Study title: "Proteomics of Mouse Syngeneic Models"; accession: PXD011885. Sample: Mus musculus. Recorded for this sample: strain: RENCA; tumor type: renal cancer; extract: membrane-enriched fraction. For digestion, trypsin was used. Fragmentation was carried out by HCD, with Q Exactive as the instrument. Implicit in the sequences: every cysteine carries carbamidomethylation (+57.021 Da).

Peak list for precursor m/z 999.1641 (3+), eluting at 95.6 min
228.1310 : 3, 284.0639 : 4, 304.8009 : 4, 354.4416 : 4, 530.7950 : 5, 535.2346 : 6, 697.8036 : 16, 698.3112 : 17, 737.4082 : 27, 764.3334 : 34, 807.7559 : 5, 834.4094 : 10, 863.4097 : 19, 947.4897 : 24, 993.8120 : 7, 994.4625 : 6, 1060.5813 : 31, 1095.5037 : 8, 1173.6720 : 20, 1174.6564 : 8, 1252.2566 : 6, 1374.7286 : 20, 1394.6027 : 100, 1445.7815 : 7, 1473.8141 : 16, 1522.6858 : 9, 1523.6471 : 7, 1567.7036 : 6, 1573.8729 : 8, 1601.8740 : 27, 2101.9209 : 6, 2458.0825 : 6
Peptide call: YRIEQGSLILSNVQPSDTMVTQCEAR (probable)
Mods: only the fixed ones; Elemental formula: C125H207N37O44S2; Calculated monoisotopic mass: 2994.4539 Da; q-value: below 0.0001; Neutral mass: 2994.470 Da; Order taken from the database: Y1-S7, S11-N12, P15-D17, T21-Q22, C23-R26
Peak identities: [(535.2346, "y4"), (764.3334, "y6"), (863.4097, "y7"), (994.4625, "y8"), (1095.5037, "y9"), (1394.6027, "y12"), (697.8036, "y12^2"), (1522.6858, "y13"), (834.4094, "b7"), (947.4897, "b8"), (1060.5813, "b9"), (530.7950, "b9^2"), (1173.6720, "b10"), (1374.7286, "b12"), (1473.8141, "b13"), (737.4082, "b13^2"), (1601.8740, "b14"), (1573.8729, "a14"), (698.3112, "y12^2 M+1")]